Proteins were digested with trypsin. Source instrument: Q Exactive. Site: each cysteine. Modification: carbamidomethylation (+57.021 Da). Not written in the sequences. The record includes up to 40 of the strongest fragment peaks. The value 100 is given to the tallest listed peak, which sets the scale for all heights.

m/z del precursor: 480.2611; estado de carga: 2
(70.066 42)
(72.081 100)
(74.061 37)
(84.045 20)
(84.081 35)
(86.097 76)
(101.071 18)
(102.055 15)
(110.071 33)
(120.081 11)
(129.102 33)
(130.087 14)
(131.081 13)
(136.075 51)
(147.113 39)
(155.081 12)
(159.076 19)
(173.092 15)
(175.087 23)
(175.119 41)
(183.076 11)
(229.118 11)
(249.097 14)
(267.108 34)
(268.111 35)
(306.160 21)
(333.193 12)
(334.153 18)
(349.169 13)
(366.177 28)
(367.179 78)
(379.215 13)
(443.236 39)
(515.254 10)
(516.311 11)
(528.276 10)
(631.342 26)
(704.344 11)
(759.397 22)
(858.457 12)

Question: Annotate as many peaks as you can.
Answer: 147.113 = y1, 858.457 = y8, 159.076 = b2, 515.254 = b5, 129.102 = y1-H2O, 130.087 = y1-NH3, 74.061 = a1, 131.081 = a2, 84.045 = immonium Q-NH3, 84.081 = immonium K-NH3, 86.097 = immonium L/I, 101.071 = immonium Q

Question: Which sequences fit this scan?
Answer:
1) TGDQLQGIK: very high, 98%

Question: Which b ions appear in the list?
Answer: b2 and b5.

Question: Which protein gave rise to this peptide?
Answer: Membrane ATPase/protein kinase (RAM_04665, A0A9R0NRR6), residues 179 to 187.